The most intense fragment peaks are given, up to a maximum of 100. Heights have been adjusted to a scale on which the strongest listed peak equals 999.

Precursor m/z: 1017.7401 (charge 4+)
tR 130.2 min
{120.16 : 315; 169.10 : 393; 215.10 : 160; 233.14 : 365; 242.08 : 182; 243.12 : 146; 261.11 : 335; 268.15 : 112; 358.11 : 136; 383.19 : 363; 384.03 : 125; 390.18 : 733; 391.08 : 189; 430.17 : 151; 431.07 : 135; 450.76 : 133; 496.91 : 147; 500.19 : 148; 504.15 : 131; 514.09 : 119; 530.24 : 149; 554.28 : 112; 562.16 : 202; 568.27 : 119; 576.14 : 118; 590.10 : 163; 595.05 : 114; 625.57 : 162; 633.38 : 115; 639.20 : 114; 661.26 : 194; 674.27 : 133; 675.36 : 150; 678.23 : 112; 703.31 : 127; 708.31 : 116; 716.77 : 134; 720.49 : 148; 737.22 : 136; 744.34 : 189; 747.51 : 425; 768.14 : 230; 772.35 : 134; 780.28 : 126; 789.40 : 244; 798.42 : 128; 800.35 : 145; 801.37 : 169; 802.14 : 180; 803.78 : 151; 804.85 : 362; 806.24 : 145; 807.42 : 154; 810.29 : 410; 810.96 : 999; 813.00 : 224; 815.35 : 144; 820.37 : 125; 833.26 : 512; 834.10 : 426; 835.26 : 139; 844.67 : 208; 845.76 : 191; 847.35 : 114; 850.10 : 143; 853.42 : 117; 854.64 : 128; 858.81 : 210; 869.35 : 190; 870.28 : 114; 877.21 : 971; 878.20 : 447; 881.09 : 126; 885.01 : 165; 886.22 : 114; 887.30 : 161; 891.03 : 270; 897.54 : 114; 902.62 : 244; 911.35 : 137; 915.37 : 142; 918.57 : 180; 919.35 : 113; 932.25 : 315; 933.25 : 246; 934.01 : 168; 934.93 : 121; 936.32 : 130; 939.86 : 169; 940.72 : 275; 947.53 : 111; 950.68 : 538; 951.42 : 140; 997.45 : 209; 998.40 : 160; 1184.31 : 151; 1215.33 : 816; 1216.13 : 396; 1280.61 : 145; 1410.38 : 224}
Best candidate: LQSGQFGDVGFNPYEPAVDFFSGDVM(+15.99)IHPVTNRPADK [strong]
Mods: oxidation on M26
Theoretical neutral mass: 4066.9160 Da
Matched intensity: 25%
Stretches of unproven order: L1-Q2, S3-Q5, G7-D8, G10-E15, P16-F20, S22-D24, V25-H28, P29-V30, T31-R33, P34-K37
Matched peaks:
* 430.17 = y(4)+
* 801.37 = y(7)+ +TNR
* 997.45 = y(9)+ +PV
* 747.51 = y(13)++
* 877.21 = y(16)++ +SGD
* 950.68 = y(17)++ +F
* 1215.33 = y(22)++
* 242.08 = b(2)+ +LQ
* 514.09 = b(5)+ +SGQ
* 661.26 = b(6)+ +F
* 833.26 = b(8)+ +GD
* 932.25 = b(9)+ +V
* 815.35 = b(8)-H2O+
* 915.37 = b(9)-NH3+
* 568.27 = y(5)-H2O+ or y(10)++
* 120.16 = Imm-F
* 998.40 = y(9)+ M+1

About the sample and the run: Proteolysis was carried out with trypsin. Fragmentation | HCD. Low-resolution MS/MS; allow 0.5 m/z on fragment masses.